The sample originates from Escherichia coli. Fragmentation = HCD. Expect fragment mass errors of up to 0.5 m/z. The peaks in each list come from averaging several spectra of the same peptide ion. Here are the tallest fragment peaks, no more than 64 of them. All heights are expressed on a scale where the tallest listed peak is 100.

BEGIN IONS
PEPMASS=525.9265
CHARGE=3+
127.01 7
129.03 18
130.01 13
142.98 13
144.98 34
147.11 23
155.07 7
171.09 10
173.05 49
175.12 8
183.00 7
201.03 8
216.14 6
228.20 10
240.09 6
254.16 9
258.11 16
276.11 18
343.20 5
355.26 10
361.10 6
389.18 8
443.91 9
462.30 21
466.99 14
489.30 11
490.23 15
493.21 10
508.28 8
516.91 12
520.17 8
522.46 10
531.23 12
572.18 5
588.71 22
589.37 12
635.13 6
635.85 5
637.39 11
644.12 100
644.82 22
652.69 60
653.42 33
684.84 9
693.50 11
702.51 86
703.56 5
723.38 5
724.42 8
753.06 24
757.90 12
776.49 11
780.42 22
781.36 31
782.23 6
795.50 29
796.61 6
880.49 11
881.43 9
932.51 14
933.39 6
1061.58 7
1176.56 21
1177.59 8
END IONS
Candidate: ATVQDEHGTFTLEK (99%)
Mods: none | Formula: C68H106N18O25 | Calculated mass: 1574.7577 Da | Share of listed intensity explained: 55% | Species: Escherichia coli | Residues the ladder does not order: G8-T9, T11-L12
Fragment ions:
- y1-H2O, 129.03
- a2, 144.98
- y1, 147.11
- b2-H2O, 155.07
- b2, 173.05
- b3-H2O, 254.16
- y2-H2O or b5^2, 258.11
- y2, 276.11
- y8^2, 466.99
- y4, 490.23
- p-H2O^3, 520.17
- y9-H2O^2, 522.46
- y9^2, 531.23
- y10^2, 588.71
- y5, 637.39
- y11^2, 652.69
- y12-H2O^2, 693.50
- y12^2, 702.51
- y13^2, 753.06
- b7, 781.36
- b7 M+1, 782.23
- y7, 795.50
- y7 M+1, 796.61
- y8, 932.51
- y8 M+1, 933.39
- y9, 1061.58
- y10, 1176.56
- y10 M+1, 1177.59